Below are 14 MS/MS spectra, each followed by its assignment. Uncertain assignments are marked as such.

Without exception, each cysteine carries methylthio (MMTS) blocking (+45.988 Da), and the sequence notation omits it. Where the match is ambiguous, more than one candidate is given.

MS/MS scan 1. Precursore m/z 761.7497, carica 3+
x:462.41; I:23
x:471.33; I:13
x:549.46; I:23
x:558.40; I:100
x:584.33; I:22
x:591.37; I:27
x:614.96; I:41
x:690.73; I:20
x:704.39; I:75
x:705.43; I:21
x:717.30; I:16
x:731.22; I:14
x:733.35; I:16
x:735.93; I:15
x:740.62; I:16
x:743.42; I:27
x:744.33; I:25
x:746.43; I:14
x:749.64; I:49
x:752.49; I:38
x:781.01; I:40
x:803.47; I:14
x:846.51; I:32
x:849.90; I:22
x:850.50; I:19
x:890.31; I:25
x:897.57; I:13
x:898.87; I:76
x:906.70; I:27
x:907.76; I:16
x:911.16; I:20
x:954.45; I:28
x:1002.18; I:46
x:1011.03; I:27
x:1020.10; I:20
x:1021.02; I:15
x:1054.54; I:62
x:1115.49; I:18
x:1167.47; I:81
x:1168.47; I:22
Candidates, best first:
#1 SGNIVINNLELPQSVLESISR at M+1 (99%)
Elemental formula: C98H168N28O34 | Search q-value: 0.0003 | Measured neutral mass: 2282.227 Da (M+1 peak)
Annotation:
y4: 462.41
b5: 471.33
y10-H2O++: 549.46
y10++: 558.40
b6 or b11++: 584.33
y5: 591.37
y11++: 614.96
y6: 704.39
y6 13C: 705.43
y13++: 735.93
b14++: 740.62
b15-H2O++: 781.01
y7: 803.47
b16++: 846.51
y15++: 849.90
y8: 890.31
y16-H2O++ or a9: 897.57
y16++: 906.70
b17++: 911.16
b18++: 954.45
b19-H2O++: 1002.18
b19++: 1011.03
b10 or b20++: 1054.54
y10: 1115.49
b11: 1167.47
b11 13C: 1168.47

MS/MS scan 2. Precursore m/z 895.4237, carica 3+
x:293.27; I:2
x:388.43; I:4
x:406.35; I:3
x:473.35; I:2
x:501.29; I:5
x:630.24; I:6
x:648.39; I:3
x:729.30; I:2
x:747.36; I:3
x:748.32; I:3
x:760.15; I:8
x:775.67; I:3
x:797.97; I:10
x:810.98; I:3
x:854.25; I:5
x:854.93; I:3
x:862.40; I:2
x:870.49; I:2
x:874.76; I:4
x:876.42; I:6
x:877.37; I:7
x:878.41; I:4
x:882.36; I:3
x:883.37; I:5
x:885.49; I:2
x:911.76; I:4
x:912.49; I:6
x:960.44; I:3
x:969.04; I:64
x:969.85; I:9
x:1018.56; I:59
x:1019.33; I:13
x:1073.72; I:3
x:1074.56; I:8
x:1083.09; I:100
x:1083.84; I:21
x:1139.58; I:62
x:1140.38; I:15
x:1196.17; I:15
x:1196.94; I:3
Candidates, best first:
#1 EYIIEVNDSALTLMGDSQEEDRR at M+1 (90%)
Elemental formula: C111H179N31O44S | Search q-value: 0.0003 | Measured neutral mass: 2683.249 Da (M+1 peak)
Annotation:
b2: 293.27
b3: 406.35
b4-H2O: 501.29
b5-H2O: 630.24
b5: 648.39
b6-H2O: 729.30
b6: 747.36
y13++: 775.67
y21+++: 797.97
y14++: 810.98
y17++: 969.04
y18++: 1018.56
y19++: 1083.09
y20++: 1139.58
y21++: 1196.17

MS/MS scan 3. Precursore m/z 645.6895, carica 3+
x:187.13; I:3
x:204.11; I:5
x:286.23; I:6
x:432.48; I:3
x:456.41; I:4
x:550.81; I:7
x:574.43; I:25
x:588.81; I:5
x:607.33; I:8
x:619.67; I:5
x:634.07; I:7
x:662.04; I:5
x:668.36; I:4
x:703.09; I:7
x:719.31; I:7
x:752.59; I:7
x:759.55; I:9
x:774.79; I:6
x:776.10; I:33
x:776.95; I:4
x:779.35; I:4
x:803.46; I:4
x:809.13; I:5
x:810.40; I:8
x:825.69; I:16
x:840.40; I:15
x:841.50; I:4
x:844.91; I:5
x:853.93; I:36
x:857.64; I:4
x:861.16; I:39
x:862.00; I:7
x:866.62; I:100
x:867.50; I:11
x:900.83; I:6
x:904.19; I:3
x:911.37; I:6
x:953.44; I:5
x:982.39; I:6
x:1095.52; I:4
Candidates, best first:
#1 DVAVIDKVIAAGDHVIN[+0.9840]GK (98%)
Elemental formula: C85H143N23O28 | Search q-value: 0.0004 | Measured neutral mass: 1934.047 Da
Annotation:
y2: 204.11
b3: 286.23
y9++: 456.41
y17+++: 574.43
y13++: 662.04
y6: 668.36
b14++: 703.09
y14++: 719.31
b15++: 752.59
y15++: 776.10
b16++: 809.13
y16++: 825.69
y8 or b8: 840.40
y17++: 861.16
b17++: 866.62
y9: 911.37
b9: 953.44
y10: 982.39

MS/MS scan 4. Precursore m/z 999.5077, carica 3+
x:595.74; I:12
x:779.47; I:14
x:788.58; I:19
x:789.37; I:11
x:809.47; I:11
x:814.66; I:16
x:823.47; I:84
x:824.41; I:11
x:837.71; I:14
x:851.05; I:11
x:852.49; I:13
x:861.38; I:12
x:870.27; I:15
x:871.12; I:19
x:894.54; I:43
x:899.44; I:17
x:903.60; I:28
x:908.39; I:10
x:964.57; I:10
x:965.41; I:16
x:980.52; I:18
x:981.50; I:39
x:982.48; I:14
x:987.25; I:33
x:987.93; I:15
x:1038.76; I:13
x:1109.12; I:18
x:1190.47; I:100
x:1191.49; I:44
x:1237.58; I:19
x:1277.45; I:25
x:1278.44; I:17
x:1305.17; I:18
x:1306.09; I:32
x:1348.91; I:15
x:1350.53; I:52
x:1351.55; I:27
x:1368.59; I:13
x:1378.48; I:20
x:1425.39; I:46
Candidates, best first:
#1 KVDFVFGDLTDIPVATSPQGEAWDFIK at M+1 (90%)
Elemental formula: C140H207N31O42 | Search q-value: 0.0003 | Measured neutral mass: 2995.501 Da (M+1 peak)
Annotation:
y10++: 595.74
y6: 779.47
b15++: 809.47
y15++: 823.47
b16-H2O++: 851.05
b17-H2O++: 894.54
b17++: 903.60
y7 or b8: 908.39
y8: 965.41
y18++: 987.93
b21++: 1109.12
y10: 1190.47
y10 13C: 1191.49
b11 or b23++: 1237.58
y11: 1277.45
y11 13C: 1278.44
b12: 1350.53
b12 13C: 1351.55
b25++: 1368.59
y12: 1378.48
b26++: 1425.39

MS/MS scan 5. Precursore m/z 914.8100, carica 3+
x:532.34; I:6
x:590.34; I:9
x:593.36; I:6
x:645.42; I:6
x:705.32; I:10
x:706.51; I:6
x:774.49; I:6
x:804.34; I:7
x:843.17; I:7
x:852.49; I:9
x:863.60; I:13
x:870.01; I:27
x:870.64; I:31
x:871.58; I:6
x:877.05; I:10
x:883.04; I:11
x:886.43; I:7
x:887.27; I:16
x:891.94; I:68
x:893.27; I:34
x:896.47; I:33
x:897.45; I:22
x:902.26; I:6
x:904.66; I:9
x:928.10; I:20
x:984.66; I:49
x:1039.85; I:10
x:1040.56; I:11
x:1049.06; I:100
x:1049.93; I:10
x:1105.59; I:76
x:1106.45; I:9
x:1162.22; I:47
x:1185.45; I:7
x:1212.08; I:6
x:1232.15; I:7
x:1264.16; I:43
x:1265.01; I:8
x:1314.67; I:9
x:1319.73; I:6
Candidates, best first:
#1 ITGM[+15.9949]LLEIENAELLHMLVDNESLK at M+1 (99%)
Elemental formula: C119H201N29O40S2 | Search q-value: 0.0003 | Measured neutral mass: 2741.408 Da (M+1 peak)
Annotation:
b5: 532.34
y5: 590.34
y10++: 593.36
b6: 645.42
y6: 705.32
b7: 774.49
y7: 804.34
y22+++: 843.17
y15++: 863.60
y23+++: 877.05
b8: 887.27
y16++: 928.10
y17++: 984.66
y18++: 1049.06
y19++: 1105.59
y20++: 1162.22
y10: 1185.45
y22++: 1264.16
y23++: 1314.67

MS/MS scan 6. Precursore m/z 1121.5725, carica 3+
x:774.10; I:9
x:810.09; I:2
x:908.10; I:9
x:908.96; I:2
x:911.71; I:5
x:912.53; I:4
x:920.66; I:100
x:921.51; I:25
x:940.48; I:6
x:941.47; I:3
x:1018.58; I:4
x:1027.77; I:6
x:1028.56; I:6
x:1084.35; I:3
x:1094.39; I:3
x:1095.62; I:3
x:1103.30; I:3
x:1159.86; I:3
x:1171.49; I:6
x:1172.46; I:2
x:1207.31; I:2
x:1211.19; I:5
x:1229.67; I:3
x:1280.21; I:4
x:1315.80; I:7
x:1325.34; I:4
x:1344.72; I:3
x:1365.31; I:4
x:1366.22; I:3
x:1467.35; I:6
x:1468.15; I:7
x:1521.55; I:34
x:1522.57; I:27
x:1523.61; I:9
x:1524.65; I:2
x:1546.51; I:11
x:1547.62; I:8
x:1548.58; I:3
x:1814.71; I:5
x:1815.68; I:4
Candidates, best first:
#1 AGADIGFVATGDHLPVPPVPDYSGSPAVNQNGIK at M+2 (90%)
Elemental formula: C150H230N40O48 | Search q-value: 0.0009 | Measured neutral mass: 3361.696 Da (M+2 peak)
Annotation:
y15++ or a9: 774.10
b19++: 908.10
y18++: 920.66
y9: 940.48
y9 13C: 941.47
y20++: 1018.58
y11: 1084.35
b22++: 1095.62
y12: 1171.49
y12 13C: 1172.46
b25++: 1211.19
y24++: 1229.67
y25++: 1280.21
y26++: 1315.80
b14: 1325.34
b28++: 1344.72
y27++: 1365.31
y29++: 1467.35
b16: 1521.55
y15: 1546.51
y15 13C: 1547.62
b19: 1814.71
b19 13C: 1815.68

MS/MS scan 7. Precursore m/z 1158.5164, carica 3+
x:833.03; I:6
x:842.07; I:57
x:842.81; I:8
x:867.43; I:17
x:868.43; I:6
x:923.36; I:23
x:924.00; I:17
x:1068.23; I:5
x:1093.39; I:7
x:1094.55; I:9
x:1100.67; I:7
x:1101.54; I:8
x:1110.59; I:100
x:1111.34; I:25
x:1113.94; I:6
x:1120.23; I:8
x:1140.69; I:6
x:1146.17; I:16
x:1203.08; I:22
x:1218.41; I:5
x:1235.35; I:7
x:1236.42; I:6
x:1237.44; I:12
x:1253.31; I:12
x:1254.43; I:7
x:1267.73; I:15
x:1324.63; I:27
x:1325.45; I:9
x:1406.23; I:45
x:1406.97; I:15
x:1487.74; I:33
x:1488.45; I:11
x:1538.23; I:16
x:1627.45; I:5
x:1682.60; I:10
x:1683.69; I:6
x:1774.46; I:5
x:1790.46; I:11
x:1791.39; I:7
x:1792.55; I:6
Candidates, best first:
#1 DGPQTYYNEGGAPNYYPNSFSGPEPSGHAALSK at M+1 (90%)
Elemental formula: C154H214N40O53 | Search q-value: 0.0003 | Measured neutral mass: 3472.527 Da (M+1 peak)
Annotation:
y17++: 842.07
y9: 867.43
y9 13C: 868.43
y18++: 923.36
b9: 1068.23
y11: 1093.39
y31+++: 1100.67
y21-H2O++: 1101.54
y21++: 1110.59
y22++: 1146.17
y24++: 1203.08
b12-H2O: 1235.35
y13: 1237.44
b12: 1253.31
b12 13C: 1254.43
y25++: 1267.73
y26++: 1324.63
y27++: 1406.23
y28++: 1487.74
y29++: 1538.23
b15: 1627.45
y17: 1682.60
y17 13C: 1683.69
b16: 1790.46
b16 13C: 1791.39

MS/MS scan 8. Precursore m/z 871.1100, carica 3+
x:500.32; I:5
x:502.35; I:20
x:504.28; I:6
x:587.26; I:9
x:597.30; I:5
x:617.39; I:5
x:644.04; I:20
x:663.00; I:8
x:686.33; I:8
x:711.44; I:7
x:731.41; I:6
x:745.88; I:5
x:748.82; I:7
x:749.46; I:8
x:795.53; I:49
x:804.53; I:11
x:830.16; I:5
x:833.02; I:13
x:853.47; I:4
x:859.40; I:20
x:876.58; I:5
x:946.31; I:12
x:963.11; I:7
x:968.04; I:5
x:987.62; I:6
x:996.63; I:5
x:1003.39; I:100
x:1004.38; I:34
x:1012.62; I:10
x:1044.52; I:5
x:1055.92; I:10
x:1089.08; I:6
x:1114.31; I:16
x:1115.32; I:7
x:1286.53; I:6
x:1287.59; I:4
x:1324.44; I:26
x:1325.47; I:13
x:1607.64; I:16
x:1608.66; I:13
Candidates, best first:
#1 VQPGTNCLSPAPLPSVPGYVSPDLR at M+1 (90%)
Elemental formula: C115H184N30O35S2 | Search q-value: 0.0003 | Measured neutral mass: 2610.308 Da (M+1 peak)
Annotation:
y4: 500.32
y9++: 502.35
y5: 587.26
y12++: 644.04
b13++: 663.00
y6: 686.33
b14++: 711.44
b15-H2O++: 745.88
y14++: 748.82
b16-H2O++: 795.53
b16++: 804.53
y16++: 833.02
b8: 859.40
y17++: 876.58
b9: 946.31
b19++: 963.11
y9: 1003.39
y9 13C: 1004.38
b20++: 1012.62
b11: 1114.31
b11 13C: 1115.32
y12: 1286.53
y12 13C: 1287.59
b13: 1324.44
b13 13C: 1325.47
b16: 1607.64
b16 13C: 1608.66

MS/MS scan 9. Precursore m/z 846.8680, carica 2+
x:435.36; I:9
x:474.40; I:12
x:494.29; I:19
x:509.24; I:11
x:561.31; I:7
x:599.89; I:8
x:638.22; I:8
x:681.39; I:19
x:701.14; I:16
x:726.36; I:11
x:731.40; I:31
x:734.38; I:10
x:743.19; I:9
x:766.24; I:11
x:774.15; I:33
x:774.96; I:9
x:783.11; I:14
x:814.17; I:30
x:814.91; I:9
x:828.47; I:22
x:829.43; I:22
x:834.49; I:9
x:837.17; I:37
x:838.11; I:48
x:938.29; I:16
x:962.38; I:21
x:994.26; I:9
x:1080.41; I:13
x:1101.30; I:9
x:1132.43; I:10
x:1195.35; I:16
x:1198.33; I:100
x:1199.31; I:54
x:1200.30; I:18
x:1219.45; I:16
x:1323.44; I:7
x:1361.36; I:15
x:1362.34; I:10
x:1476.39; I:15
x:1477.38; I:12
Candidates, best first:
#1 SKDYPYTAQEGQCR at M+1 (99%)
Elemental formula: C70H106N20O25S2 | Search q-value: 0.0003 | Measured neutral mass: 1691.721 Da (M+1 peak)
Annotation:
b4: 494.29
y4: 509.24
y10++: 599.89
y5: 638.22
y11++: 681.39
y6: 766.24
y8: 938.29
y9: 1101.30
y10: 1198.33
y10 13C: 1199.31
y11: 1361.36
y11 13C: 1362.34
y12: 1476.39
y12 13C: 1477.38

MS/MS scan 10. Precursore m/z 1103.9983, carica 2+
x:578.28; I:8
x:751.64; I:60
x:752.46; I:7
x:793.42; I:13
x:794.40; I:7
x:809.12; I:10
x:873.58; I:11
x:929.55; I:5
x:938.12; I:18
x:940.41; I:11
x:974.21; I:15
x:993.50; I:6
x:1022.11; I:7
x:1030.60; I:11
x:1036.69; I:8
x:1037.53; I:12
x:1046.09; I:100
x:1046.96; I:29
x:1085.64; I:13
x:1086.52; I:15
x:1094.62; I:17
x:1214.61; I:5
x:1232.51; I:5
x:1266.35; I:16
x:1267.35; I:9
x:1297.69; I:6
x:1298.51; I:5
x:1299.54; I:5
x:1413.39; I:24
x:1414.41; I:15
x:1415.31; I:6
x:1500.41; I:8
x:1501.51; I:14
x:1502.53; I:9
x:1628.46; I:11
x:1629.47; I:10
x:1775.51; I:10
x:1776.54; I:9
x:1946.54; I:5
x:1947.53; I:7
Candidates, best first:
#1 DSEEEDLREYFSQFGNIK at M+1 (99%)
Elemental formula: C96H140N24O36 | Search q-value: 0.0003 | Measured neutral mass: 2205.982 Da (M+1 peak)
Annotation:
y5: 578.28
y12++: 751.64
y7: 793.42
y7 13C: 794.40
y13++: 809.12
y14++: 873.58
y15++: 938.12
y8: 940.41
b8: 974.21
y16-H2O++: 993.50
y17++: 1046.09
p-H2O++: 1094.62
y10: 1232.51
b10: 1266.35
b10 13C: 1267.35
b11: 1413.39
b11 13C: 1414.41
b12: 1500.41
y12: 1501.51
y12 13C: 1502.53
b13: 1628.46
b13 13C: 1629.47
b14: 1775.51
b14 13C: 1776.54
b16: 1946.54
b16 13C: 1947.53

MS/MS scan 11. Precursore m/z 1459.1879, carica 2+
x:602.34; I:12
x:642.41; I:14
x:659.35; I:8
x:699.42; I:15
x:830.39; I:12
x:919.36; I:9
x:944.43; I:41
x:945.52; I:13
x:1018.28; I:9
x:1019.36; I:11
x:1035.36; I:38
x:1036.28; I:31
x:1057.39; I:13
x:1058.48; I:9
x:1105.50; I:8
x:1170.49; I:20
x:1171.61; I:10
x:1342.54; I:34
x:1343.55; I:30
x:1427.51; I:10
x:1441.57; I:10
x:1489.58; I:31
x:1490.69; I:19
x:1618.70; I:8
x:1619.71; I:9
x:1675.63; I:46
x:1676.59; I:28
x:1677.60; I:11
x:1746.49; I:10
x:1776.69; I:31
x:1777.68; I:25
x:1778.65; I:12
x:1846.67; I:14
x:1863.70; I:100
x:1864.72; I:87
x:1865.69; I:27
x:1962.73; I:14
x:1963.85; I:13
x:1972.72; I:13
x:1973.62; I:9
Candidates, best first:
#1 EGVGNYGYNVSTGEFGDLINMGVLDPAK at M+1 (65%)
#2 EGVGNYGYNVSTGEFGDLIN[+0.9840]MGVLDPAK (25%)
Either deamidation, or the instrument picked a heavier isotope.
Measured neutral mass: 2916.361 Da (M+1 peak)
Annotation, assuming the first:
y6: 642.41
y7: 699.42
y8: 830.39
y9: 944.43
y9 13C: 945.52
b10-H2O: 1035.36
b10-H2O 13C: 1036.28
y10: 1057.39
y10 13C: 1058.48
y11: 1170.49
y11 13C: 1171.61
y13: 1342.54
y13 13C: 1343.55
b14: 1427.51
y14: 1489.58
y14 13C: 1490.69
y15: 1618.70
y15 13C: 1619.71
y16: 1675.63
y16 13C: 1676.59
b17: 1746.49
y17: 1776.69
y17 13C: 1777.68
y18-NH3: 1846.67
y18: 1863.70
y18 13C: 1864.72
y19: 1962.73
y19 13C: 1963.85
b19: 1972.72
b19 13C: 1973.62

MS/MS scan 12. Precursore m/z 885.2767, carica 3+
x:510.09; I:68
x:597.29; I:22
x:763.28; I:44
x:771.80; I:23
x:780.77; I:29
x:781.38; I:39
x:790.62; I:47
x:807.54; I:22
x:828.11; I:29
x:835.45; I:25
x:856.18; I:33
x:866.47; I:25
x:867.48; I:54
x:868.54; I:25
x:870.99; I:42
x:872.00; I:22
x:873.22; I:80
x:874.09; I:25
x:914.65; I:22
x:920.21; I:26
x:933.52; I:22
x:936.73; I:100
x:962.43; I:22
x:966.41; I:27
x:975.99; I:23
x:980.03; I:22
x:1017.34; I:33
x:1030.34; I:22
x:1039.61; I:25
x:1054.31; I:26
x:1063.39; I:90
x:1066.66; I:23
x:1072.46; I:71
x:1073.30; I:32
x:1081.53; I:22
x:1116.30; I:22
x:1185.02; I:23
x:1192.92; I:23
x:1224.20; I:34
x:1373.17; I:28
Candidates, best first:
#1 GDGSM[+15.9949]GNCCSGFCWQANPSSPGSCT at M+1 (90%)
Elemental formula: C100H149N29O38S9 | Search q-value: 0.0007 | Measured neutral mass: 2652.808 Da (M+1 peak)
Annotation:
y5: 510.09
y6: 597.29
y8: 781.38
b15-H2O++: 835.45
b16-H2O++: 870.99
b17++: 936.73
y10: 966.41
b20-H2O++: 1063.39
b20++: 1072.46
b23++: 1192.92
b12: 1224.20
b13: 1373.17

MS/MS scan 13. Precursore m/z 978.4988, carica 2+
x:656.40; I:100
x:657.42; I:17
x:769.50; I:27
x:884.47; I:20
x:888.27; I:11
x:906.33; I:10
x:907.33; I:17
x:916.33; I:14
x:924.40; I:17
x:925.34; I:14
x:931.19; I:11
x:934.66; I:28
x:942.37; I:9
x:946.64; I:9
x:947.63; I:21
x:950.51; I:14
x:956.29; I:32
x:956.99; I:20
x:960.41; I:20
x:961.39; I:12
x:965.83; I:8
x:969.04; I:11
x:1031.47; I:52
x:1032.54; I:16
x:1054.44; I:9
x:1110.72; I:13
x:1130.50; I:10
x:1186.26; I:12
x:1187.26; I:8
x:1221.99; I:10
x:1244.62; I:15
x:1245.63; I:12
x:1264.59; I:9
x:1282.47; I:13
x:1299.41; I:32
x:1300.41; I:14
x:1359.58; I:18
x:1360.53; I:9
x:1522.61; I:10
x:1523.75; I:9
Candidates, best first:
#1 SPTFYDNVFDIPISALR at M+1 (98%)
Elemental formula: C91H135N21O27 | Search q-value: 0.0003 | Measured neutral mass: 1954.983 Da (M+1 peak)
Annotation:
y6: 656.40
y6 13C: 657.42
y7: 769.50
y8: 884.47
b8-H2O: 906.33
b8-NH3: 907.33
b8: 924.40
y16++: 934.66
p-H2O++: 969.04
y9: 1031.47
y9 13C: 1032.54
b9-NH3: 1054.44
y10: 1130.50
b10: 1186.26
b10 13C: 1187.26
y11: 1244.62
y11 13C: 1245.63
b11-NH3: 1282.47
b11: 1299.41
b11 13C: 1300.41
y12: 1359.58
y12 13C: 1360.53
y13: 1522.61
y13 13C: 1523.75

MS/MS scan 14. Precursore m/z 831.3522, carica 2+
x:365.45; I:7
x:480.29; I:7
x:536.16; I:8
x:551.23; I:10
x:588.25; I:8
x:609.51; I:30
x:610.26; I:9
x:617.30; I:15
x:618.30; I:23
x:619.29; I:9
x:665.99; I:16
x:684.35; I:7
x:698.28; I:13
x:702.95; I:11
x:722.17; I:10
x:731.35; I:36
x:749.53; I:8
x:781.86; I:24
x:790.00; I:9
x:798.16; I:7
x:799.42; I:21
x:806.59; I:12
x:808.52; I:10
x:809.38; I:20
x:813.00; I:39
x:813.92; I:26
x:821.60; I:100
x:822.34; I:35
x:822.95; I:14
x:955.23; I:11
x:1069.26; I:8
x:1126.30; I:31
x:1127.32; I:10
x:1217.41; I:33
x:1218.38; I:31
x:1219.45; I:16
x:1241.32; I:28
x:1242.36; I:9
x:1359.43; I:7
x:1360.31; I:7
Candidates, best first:
#1 VTGYN[+0.9840]GNEQM[+15.9949]ADAFK (98%)
Elemental formula: C70H104N18O27S | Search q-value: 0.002 | Measured neutral mass: 1660.690 Da
Annotation:
y4: 480.29
b5: 536.16
y5: 551.23
y6: 698.28
y12++: 702.95
y13-H2O++: 722.17
y13++: 731.35
y14++: 781.86
p-H2O++: 822.34
y8: 955.23
y9: 1069.26
y10: 1126.30
y10 13C: 1127.32
y11: 1241.32
y11 13C: 1242.36

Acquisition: Source species: Bemisia tabaci. Whole-body proteomes of nine laboratory-reared whitefly populations from two cryptic species (MEAM1 and MED) differing in their ability to transmit Tomato yellow leaf curl virus were compared. The aim was to find insect and bacterial symbiont proteins associated with efficient virus transmission, with three biological and three technical replicates per population. Experimental condition: material: whole adult insects; medium: cotton seedlings. Peptides were produced with trypsin as the protease. Source instrument: LTQ Orbitrap Velos. Low-resolution MS/MS; allow 0.5 m/z on fragment masses.